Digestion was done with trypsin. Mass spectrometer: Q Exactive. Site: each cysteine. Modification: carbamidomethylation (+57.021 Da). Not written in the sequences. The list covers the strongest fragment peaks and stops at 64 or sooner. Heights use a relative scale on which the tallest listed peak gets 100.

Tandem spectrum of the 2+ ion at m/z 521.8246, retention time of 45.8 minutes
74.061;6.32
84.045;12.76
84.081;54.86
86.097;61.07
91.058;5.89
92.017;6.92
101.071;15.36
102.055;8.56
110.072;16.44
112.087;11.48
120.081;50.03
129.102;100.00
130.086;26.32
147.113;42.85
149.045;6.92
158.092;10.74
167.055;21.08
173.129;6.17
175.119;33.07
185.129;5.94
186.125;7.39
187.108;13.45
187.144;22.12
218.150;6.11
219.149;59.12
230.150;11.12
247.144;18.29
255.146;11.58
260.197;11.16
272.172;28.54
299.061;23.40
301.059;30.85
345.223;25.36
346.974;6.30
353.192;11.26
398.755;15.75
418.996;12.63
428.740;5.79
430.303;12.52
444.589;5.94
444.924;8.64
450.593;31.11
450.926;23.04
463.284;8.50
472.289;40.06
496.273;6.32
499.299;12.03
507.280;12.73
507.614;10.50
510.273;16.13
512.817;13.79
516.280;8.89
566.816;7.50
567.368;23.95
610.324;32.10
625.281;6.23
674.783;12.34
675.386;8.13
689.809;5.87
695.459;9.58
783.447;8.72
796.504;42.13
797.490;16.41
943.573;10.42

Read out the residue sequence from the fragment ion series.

The 2+ precursor at m/z 521.8246 corresponds to a neutral mass of 1041.635 Da.

y ions: C-terminus first, starting mass water plus a proton (19.018):
y1 147.113: +128.095 = K
y2 260.197: +113.084 = L/I
y4 430.303: +170.106 = a gap that may be A + V, or G + L/I (this step gives no order)
y5 567.368: +137.065 = H
y6 695.459: +128.091 = K
y7 796.504: +101.045 = T
y8 943.573: +147.069 = F
Final y -> MH+: 99.07 = V

Starting from a proton (1.007), the b series reads from the N-terminus:
b2 247.144: +246.137 = a gap that may be F + V (this step gives no order)
b? 783.447: +536.303 = an unresolved gap
Delta (MH+ - H2O - last b): 241.18 = a gap that may be K + L/I (this step gives no order)

What the steps support is VFTKH[170.106]LK; they leave the rest open. Leu and Ile weigh the same, so both are written L.

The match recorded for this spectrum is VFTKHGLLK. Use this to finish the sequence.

GL accounts for the 170.106 gap (calc. 170.106).
Peptide mass: 1041.634 Da (calculated).

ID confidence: secure
Ion assignments: imm. T = 74.061 | imm. K-NH3 = 84.081 | imm. L/I = 86.097 | imm. H = 110.072 | imm. F = 120.081 | y1-H2O = 129.102 | y1-NH3 = 130.086 | y1 = 147.113 | a2 = 219.149 | b2 = 247.144 | y2 = 260.197 | y7^2+ = 398.755 | y4 = 430.303 | y8-H2O^2+ = 463.284 | y8^2+ = 472.289 | precursor-H2O^2+ = 512.817 | y5 = 567.368 | y6 = 695.459 | b7 = 783.447 | y7 = 796.504 | y8 = 943.573